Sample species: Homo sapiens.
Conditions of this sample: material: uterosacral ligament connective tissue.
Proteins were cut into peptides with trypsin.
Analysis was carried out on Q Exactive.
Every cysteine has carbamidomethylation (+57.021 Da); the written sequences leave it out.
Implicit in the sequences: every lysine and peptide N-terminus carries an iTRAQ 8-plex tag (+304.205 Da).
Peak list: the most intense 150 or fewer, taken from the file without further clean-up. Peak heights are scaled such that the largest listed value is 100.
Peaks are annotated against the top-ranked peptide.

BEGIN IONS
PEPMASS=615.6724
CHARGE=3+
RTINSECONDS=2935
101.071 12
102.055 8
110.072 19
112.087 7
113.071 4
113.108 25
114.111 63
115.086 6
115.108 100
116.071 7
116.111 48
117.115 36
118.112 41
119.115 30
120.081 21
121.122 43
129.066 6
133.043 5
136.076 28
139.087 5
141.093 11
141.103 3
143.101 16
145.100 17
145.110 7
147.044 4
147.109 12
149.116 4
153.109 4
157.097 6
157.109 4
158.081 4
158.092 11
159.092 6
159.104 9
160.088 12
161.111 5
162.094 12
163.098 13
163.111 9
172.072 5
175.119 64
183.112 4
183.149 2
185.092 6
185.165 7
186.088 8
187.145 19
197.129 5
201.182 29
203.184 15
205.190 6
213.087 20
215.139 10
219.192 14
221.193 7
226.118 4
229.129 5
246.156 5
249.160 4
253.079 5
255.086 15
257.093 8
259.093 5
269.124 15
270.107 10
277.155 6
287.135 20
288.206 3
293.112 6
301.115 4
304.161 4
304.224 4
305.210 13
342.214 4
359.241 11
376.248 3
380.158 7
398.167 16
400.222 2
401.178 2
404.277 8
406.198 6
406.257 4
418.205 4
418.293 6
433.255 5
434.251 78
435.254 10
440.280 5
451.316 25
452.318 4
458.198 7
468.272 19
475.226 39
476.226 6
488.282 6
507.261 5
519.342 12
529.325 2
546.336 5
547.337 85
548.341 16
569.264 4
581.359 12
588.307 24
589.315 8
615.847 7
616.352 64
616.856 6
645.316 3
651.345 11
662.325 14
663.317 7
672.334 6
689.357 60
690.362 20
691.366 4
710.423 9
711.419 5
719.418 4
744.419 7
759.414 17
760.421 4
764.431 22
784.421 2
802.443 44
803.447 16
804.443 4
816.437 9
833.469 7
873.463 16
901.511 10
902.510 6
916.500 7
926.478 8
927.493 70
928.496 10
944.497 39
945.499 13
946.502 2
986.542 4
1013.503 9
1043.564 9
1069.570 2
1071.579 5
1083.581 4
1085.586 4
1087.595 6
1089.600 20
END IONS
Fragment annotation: 175.119 is y1 +R, 304.161 is y2 +E, 418.205 is y3 +N, 475.226 is y4 +G, 588.307 is y5 +I, 689.357 is y6 +T, 802.443 is y7 +I, 901.511 is y8 +V, 434.251 is b1 +E, 547.337 is b2 +L, 759.414 is b4 +PD, 816.437 is b5 +G, 944.497 is b6 +Q, 1043.564 is b7 +V, 157.109 is y1-H2O, 158.092 is y1-NH3, 287.135 is y2-NH3, 401.178 is y3-NH3, 458.198 is y4-NH3, 672.334 is y6-NH3, 784.421 is y7-H2O, 1069.570 is y10-NH3, 529.325 is b2-H2O, 926.478 is b6-H2O, 406.257 is a1, 519.342 is a2, 916.500 is a6, 270.107 is int. PDG, 301.115 is int. DGQ, 398.167 is int. PDGQ, 101.071 is immonium Q, 102.055 is immonium E, 112.087 is immonium R-NH3, 305.210 is tag ion, 113.108 is tag reporter, 114.111 is tag reporter, 115.108 is tag reporter, 116.111 is tag reporter, 117.115 is tag reporter, 118.112 is tag reporter, 119.115 is tag reporter, 121.122 is tag reporter, 435.254 is b1 M+1, 476.226 is y4 M+1, 548.341 is b2 M+1, 589.315 is y5 M+1, 690.362 is y6 M+1, 691.366 is y6 M+2, 760.421 is b4 M+1, 803.447 is y7 M+1, 804.443 is y7 M+2, 902.510 is y8 M+1, 945.499 is b6 M+1, 946.502 is b6 M+2
Candidate sequences:
#1 ELPDGQVITIGNER, near certain
Modified residues: only the fixed ones
Calculated mass: 1843.9946 Da
Error: +0.4 ppm
Share of listed intensity explained: 55%
Specificity: one end was not made by the enzyme
Order not fixed by the main ion series: P3-D4